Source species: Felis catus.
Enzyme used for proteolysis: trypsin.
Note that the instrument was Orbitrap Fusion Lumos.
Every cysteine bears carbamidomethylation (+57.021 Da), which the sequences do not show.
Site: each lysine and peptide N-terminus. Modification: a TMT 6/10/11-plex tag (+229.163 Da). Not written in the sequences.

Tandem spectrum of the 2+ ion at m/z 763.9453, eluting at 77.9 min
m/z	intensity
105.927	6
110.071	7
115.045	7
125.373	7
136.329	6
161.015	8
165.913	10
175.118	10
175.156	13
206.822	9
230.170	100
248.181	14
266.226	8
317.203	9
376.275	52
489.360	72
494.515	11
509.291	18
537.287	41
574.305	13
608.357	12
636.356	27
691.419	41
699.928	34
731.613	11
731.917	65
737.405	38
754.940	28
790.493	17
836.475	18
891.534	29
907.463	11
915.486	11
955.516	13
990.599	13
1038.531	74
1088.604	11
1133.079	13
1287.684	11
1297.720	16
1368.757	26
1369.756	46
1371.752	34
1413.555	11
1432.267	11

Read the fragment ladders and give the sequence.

The precursor has m/z 763.9453 and charge 2+, which gives a neutral mass of 1525.876 Da.

y series | from C-terminus | start H2O + H+ (19.018):
y1 376.275: +357.257 = K(+229.16)
y2 489.360: +113.085 = L/I
y4 691.419: +202.059 = tentatively A + M, or D + S, order unknown
y5 790.493: +99.074 = V
y6 891.534: +101.041 = T
y7 990.599: +99.065 = V
MH+ - last y ion: 536.28 = residues not identified by this step

The b-ion series, read from the N-terminus, with a start of 1.007 (one proton):
b1 317.203: +316.196 = S with the terminal +229.16
b3 537.287: +220.084 = tentatively G + Y, order unknown
b4 636.356: +99.069 = V
b5 737.405: +101.049 = T
b6 836.475: +99.070 = V
b8 1038.531: +202.056 = tentatively D + S, order unknown
Final b -> MH+ less water: 470.34 = tentatively K(+229.16) + L/I, order unknown

What the steps support is S[220.084 Da]VTV[202.056 Da]LK; they leave the rest open. L stands for leucine or isoleucine, which have the same mass.

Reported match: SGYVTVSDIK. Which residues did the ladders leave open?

Gap 220.084 -> GY (220.085)
Gap 202.056 -> SD (202.059)
Calculated mass 1525.876 Da; observed 1525.876 Da.

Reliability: 99%
Peak annotations:
y1 376.275
y2 489.360
y4 691.419
y5 790.493
y6 891.534
y7 990.599
b1 317.203
b3 537.287
b4 636.356
b5 737.405
b6 836.475
b8 1038.531
a3 509.291
a4 608.357
precursor-H2O^2 754.940
whole tag 230.170